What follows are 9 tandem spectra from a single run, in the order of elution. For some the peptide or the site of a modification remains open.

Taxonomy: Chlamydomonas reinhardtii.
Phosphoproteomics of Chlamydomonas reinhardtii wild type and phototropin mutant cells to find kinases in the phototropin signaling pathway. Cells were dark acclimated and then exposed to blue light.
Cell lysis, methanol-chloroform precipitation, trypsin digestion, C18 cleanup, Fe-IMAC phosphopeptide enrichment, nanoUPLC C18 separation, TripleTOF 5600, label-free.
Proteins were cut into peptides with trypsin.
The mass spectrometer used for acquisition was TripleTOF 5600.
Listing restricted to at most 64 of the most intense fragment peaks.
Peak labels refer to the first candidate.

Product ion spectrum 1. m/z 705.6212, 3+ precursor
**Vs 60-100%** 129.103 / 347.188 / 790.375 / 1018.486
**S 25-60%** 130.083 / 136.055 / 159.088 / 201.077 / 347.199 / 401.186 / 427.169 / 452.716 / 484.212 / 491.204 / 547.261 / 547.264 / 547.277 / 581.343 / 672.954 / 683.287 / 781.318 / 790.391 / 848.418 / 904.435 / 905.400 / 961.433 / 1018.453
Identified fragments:
- 347.188: y3 +AEK
- 547.277: y5 +AE
- 790.375: y7 +GW
- 452.716: y9++ +GG
- 961.433: y10 +G
- 1018.453: y11 +G
- 129.103: y1-H2O
- 672.954: prec-H3PO4+++
Assignment: GGGGS[Phospho]EDEKEAGGGGGWAEAEK
How sure: strong, 90%
Other possibilities: none
Mods: phosphorylation on S5
Precursor neutral mass: 2113.842 Da

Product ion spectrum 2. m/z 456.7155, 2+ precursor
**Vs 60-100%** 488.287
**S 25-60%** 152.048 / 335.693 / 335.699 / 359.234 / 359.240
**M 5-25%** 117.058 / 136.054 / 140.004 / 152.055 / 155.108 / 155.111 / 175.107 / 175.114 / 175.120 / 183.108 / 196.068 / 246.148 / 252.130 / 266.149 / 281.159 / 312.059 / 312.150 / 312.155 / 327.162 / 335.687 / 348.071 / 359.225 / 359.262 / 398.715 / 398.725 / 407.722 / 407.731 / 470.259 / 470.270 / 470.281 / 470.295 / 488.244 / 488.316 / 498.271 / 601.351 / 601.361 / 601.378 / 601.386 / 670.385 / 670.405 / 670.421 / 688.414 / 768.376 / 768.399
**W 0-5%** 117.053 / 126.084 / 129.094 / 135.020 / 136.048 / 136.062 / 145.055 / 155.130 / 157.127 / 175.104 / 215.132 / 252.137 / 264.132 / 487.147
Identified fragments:
- 175.120: y1 +R
- 359.240: y3 +LA
- 488.287: y4 +E
- 601.361: y5 +I
- 768.376: y6 +S[Phospho]
- 312.059: b3 +GSS[Phospho]
- 470.270: y4-H2O
- 670.385: y6-H3PO4
- 335.699: y6-H3PO4++
- 327.162: b4-H3PO4
- 407.722: prec-H3PO4++
Assignment: GSS[Phospho]IELAR
How sure: moderate, 80%
Other possibilities: GS[Phospho]SIELAR (very weak, 15%)
Localization is not certain.
Precursor neutral mass: 911.416 Da

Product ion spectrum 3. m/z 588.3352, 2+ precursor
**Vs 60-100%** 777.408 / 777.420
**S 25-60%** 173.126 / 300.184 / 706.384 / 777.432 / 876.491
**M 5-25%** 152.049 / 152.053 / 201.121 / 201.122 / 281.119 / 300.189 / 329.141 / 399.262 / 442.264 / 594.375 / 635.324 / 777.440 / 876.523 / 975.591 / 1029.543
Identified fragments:
- 635.324: y7
- 706.384: y8 +A
- 777.408: y9 +A
- 876.491: y10 +V
- 201.122: b2 +SI
- 300.189: b3 +V
- 399.262: b4 +V
- 1029.543: b12
- 173.126: a2
Assignment: SIVVAAASSTAAK
How sure: very strong, 99%
Other possibilities: none
Mods: none
Precursor neutral mass: 1174.656 Da

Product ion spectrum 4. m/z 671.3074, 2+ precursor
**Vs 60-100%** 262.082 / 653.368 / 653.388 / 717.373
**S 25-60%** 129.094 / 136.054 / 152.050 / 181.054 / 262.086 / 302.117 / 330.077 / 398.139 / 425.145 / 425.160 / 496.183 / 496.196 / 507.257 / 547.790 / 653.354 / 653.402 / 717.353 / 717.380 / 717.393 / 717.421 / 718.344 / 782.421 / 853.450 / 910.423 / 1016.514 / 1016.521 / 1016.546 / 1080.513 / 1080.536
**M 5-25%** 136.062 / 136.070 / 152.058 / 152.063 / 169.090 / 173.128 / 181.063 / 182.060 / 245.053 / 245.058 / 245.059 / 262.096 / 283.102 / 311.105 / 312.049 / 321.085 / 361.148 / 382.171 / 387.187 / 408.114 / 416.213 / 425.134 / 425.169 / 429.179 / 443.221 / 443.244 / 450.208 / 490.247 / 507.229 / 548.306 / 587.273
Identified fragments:
- 450.208: y4
- 507.229: y5 +G
- 717.373: y7 +PL
- 1080.513: y10 +YAE
- 262.086: b2 +NM[Oxidation]
- 425.145: b3 +Y
- 496.183: b4 +A
- 653.368: y7-CH4SO
- 853.450: y9-CH4SO
- 1016.514: y10-CH4SO
- 245.059: b2-NH3
- 361.148: b3-CH4SO
- 408.114: b3-NH3
Assignment: NM[Oxidation]YAEPLGAGM[Oxidation]R
How sure: very strong, 99%
Other possibilities: none
Mods: oxidation on M2 and oxidation on M11
Precursor neutral mass: 1340.600 Da

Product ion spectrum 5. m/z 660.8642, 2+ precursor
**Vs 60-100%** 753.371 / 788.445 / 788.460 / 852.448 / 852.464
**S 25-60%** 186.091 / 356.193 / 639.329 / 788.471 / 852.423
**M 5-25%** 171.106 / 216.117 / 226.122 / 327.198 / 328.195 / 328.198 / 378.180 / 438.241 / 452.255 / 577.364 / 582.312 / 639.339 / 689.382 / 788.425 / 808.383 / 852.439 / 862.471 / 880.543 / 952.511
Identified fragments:
- 582.312: y4
- 639.329: y5 +G
- 753.371: y6 +N
- 852.439: y7 +V
- 356.193: b4
- 788.445: y7-CH4SO
- 452.255: b5-NH3
- 328.198: a4
Assignment: LGANIVNGLFM[Oxidation]R
How sure: strong, 90%
Other possibilities: none
Mods: oxidation on M11
Precursor neutral mass: 1319.714 Da

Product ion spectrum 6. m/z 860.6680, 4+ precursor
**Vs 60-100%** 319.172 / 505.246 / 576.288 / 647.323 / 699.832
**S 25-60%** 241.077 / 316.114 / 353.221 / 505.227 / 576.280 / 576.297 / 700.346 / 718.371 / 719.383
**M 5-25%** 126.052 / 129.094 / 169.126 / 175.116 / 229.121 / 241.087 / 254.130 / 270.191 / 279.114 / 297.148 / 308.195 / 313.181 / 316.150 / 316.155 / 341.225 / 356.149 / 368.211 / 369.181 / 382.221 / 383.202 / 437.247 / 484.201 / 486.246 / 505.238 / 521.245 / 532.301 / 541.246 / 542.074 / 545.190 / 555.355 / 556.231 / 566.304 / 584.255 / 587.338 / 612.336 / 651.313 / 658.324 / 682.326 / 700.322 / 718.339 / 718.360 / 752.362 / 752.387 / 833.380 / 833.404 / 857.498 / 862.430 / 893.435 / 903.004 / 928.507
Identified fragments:
- 175.116: y1 +R
- 319.172: y3 +GS
- 505.238: y5 +GE
- 576.280: y6 +A
- 647.323: y7 +A
- 718.339: y8 +A
- 833.380: y9 +D
- 651.313: y13++
- 699.832: y14++ +P
- 700.346: y8-H2O
- 353.221: b4-H2O
- 316.114: int(EEG)
- 316.150: int(SID)
- 584.255: int(PLEED)
Assignment: LGLSIDEEVEEGLGAADDDLPPLEEDAAAGEGSR
How sure: strong, 90%
Other possibilities: none
Mods: none
Precursor neutral mass: 3438.643 Da

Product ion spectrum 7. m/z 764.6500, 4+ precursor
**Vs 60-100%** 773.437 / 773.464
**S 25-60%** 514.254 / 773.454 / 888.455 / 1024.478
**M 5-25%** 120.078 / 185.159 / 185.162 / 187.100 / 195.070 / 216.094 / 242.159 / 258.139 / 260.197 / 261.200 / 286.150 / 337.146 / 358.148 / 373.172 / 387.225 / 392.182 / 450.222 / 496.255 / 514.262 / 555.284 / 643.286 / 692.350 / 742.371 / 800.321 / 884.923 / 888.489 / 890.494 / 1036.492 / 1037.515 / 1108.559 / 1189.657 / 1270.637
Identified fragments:
- 260.197: y2 +LK
- 773.437: y7
- 387.225: y7++
- 888.455: y8 +D
- 1037.515: b9
- 1108.559: b10 +A
- 185.162: a2
- 373.172: int(VSGE)
- 120.078: imm(F)
Assignment: LVSGEKEFFAQM[Oxidation]VVDAVSTLDPSTLDLK
How sure: weak, 60%
Other possibilities: none
Precursor neutral mass: 3054.571 Da

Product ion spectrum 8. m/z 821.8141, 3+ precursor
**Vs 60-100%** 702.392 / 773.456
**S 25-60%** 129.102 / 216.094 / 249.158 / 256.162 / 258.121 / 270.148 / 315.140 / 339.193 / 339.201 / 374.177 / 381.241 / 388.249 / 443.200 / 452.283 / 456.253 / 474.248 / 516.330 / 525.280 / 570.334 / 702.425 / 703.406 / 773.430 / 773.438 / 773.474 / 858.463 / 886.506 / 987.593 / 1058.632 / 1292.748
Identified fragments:
- 388.249: y4
- 702.392: y6 +WQ
- 773.430: y7 +A
- 886.506: y8 +L
- 129.102: y1-H2O
- 702.425: b7-NH3
Assignment: LPVAPLQLSGTSGAIATLAWQVAAK
How sure: weak, 60%
Other possibilities: none
Precursor neutral mass: 2462.420 Da

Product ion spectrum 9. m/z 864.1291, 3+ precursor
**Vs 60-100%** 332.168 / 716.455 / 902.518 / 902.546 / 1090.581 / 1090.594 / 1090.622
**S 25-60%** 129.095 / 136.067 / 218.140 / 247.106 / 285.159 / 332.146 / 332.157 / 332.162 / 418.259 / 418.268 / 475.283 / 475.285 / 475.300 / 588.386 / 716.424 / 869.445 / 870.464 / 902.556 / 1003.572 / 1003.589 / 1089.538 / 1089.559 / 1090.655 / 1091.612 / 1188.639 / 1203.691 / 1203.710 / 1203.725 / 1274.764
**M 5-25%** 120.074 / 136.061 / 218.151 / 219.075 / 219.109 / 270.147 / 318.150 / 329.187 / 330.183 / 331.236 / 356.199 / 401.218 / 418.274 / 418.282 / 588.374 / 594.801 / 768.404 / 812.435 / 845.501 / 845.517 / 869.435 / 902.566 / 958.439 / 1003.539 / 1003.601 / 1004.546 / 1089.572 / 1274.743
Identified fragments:
- 218.151: y2 +AK
- 331.236: y3 +L
- 418.268: y4 +S
- 475.285: y5 +G
- 588.374: y6 +L
- 716.424: y8 +GA
- 1003.539: y11 +TGE
- 1090.581: y12 +S
- 332.162: b3 +LAM[Oxidation]
- 869.435: b8
Assignment: LAM[Oxidation]VSFFGYGVQALSTGEGALGSLAK
How sure: strong, 90%
Other possibilities: none
Mods: oxidation on M3
Precursor neutral mass: 2589.365 Da